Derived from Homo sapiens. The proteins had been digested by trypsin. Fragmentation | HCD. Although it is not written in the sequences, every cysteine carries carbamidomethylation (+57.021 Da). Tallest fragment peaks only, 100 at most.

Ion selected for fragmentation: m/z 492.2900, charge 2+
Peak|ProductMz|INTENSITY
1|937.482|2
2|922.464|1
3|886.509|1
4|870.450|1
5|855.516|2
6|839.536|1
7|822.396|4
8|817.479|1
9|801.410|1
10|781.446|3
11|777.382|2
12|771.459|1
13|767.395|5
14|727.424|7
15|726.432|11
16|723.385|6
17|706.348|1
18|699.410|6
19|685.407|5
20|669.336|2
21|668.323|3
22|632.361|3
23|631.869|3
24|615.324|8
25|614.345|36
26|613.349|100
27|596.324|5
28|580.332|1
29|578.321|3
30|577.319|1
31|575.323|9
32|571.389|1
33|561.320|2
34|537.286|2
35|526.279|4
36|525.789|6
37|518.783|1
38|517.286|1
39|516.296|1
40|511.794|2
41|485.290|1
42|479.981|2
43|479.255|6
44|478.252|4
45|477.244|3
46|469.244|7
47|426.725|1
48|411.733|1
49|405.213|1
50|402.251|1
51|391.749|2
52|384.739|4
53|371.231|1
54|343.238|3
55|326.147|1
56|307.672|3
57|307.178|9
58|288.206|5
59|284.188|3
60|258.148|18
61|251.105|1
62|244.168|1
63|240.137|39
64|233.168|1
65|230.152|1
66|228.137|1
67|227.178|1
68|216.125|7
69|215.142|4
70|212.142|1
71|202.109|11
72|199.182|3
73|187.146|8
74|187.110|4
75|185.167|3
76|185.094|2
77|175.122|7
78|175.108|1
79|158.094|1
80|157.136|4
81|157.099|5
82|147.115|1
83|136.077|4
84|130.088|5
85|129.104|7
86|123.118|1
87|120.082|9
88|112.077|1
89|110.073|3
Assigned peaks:
y1 +R 175.12
y2 +I 288.21
y3 +N 402.25
y4 +N 516.30
y5 +P 613.35
y5²⁺ 307.18
y6 +I 726.43
b3 +GSI 258.15
b4 +I 371.23
y1-NH3 158.09
y5-NH3 596.32
b3-H2O 240.14
a3 230.15
a4 343.24
internal-II-CO 199.18
internal-II 227.18
internal-NI 228.14
internal-PNN 326.15
Leading candidate: GSIIPNNIR
Confidence: 0.99
Other possibilities: -
Mods: none | Calculated mass: 982.5560 Da | Precursor error: +9.6 ppm | Cleavages seen: 6 of 8 | From protein: Ciliary microtubule inner protein 4 (CIMIP4, O43247) | Residues: 139-147 | Observed mass: 982.565 Da | Order not fixed by the main ion series: G1-I3